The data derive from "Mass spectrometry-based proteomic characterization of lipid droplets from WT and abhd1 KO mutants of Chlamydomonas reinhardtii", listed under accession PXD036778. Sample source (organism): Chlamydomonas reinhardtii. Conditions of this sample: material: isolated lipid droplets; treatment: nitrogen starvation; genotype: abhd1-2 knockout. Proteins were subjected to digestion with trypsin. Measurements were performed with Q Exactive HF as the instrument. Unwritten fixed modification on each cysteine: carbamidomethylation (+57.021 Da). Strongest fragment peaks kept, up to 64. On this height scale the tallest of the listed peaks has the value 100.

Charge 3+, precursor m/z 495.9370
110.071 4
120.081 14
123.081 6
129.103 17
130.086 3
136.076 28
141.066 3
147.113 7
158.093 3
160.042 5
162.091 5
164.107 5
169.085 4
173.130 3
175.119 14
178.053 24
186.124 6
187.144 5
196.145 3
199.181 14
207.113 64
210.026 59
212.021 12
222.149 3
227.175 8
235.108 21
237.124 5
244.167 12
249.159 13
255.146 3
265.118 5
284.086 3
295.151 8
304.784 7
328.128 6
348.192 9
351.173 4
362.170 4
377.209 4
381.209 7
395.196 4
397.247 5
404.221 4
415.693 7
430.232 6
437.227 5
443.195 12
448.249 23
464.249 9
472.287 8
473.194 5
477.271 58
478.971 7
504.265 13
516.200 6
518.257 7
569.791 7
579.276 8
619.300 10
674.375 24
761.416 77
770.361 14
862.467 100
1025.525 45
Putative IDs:
- SFLLYTSGSTGKPK [high, 99%]
Theoretical neutral mass: 1484.7875 Da | Share of listed intensity explained: 54% | Cleavages seen: 8 of 13 | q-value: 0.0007 | Protein: Acetyl-coenzyme A synthetase (CHLRE_07g353450v5, A8JFR9) | Position in protein: 276-289 | Organism: Chlamydomonas reinhardtii | Measured neutral mass: 1484.789 Da
Annotated peaks: 862.467 y9; 761.416 y8; 207.113 a2; 1025.525 y10; 136.076 Y immonium; 674.375 y7; 235.108 b2; 129.103 y1-18; 120.081 F immonium; 199.181 internal-LL-28; 504.265 y10-18^2; 244.167 y2; 348.192 b3; 227.175 internal-LL; 381.209 y8^2; 147.113 y1; 186.124 internal-GK; 265.118 internal-YT; 237.124 internal-YT-28; 130.086 y1-17